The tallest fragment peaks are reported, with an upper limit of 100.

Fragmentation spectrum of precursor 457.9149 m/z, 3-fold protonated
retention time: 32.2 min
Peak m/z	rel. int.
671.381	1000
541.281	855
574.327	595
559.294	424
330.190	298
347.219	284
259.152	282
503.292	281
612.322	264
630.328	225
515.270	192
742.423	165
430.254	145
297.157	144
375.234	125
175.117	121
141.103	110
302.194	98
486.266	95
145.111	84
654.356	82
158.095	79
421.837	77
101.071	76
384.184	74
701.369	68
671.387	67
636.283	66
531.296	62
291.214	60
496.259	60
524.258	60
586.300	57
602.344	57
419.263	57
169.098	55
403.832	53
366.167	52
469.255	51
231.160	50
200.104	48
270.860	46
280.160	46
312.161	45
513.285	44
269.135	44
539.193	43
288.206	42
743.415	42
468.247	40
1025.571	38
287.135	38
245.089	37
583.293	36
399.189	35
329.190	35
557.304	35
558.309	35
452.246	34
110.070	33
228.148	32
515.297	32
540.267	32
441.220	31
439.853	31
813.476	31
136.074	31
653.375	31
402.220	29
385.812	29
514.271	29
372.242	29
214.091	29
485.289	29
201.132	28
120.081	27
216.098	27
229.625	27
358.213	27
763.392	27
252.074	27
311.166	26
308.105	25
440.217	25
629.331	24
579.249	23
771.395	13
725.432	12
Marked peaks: 671.381 y6 | 541.281 b4-18 | 574.327 y5 | 559.294 b4 | 330.190 b2 | 259.152 b1 | 503.292 y4 | 612.322 b5-18 | 630.328 b5 | 742.423 y7 | 430.254 a3 | 297.157 int(PAQ) | 375.234 y3 | 175.117 y1 | 141.103 int(AP-28) | 302.194 a2 | 486.266 y4-17 | 654.356 y6-17 | 158.095 y1-17 | 101.071 Imm-Q | 384.184 int(PAQS) | 701.369 b6 | 531.296 a4 | 169.098 int(AP) | 231.160 a1 | 200.104 int(AQ) | 288.206 y2 | 287.135 int(AQS) | 557.304 y11^2 | 452.246 parent-17^3 | 441.220 b3-17 | 653.375 y6-18 | 485.289 y4-18 | 216.098 int(QS) | 358.213 y3-17
Match: [+144.1021]-NAQTAAPAQSLR [0.99]
Mods: an iTRAQ 4-plex tag on the N-terminus; Theoretical neutral mass: 1370.7388 Da; Precursor error: -11.6 ppm; Intensity explained: 71%; Cleavages seen: 10 of 11; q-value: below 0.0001; Observed mass: 1370.723 Da; Order taken from the database: Q3-T4

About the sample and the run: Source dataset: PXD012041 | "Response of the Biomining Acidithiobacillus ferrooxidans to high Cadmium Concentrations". The sample material stems from Acidithiobacillus ferrooxidans ATCC 53993. Sample conditions: strain: ATCC 53993; material: cells; itraq mix: control (114), adapted to 100 mM CdSO4 (115), 60 min shock in 75 mM CdSO4 (116). Protein cleavage by trypsin. Instrument = TripleTOF 5600.